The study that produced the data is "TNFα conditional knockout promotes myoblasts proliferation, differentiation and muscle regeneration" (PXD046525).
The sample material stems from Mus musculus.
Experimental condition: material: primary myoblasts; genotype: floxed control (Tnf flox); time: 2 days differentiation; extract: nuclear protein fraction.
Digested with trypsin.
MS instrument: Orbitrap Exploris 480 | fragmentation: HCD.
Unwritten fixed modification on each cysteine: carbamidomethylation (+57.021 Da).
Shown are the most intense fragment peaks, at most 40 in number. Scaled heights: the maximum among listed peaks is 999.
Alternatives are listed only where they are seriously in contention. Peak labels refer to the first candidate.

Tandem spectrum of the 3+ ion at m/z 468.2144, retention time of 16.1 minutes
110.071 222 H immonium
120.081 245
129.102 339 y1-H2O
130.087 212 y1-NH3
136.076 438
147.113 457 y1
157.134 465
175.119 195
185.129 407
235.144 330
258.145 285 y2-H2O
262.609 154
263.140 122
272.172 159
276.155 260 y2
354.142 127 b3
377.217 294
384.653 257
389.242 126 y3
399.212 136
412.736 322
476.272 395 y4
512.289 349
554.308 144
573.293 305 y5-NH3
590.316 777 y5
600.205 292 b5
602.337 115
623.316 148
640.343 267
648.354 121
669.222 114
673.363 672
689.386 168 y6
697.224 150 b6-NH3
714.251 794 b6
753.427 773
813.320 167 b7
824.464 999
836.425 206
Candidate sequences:
1. SEHDMNVNSLEK (99%)
PTMs: none
Formula: C56H91N17O23S
Bond coverage: 8 of 11
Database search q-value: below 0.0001
Source protein: Microtubule-actin cross-linking factor 1, isoforms 1/2/3/4 (Macf1, Q9QXZ0)
Position in protein: 2210-2221
Stretches of unproven order: S1-H3, D4-M5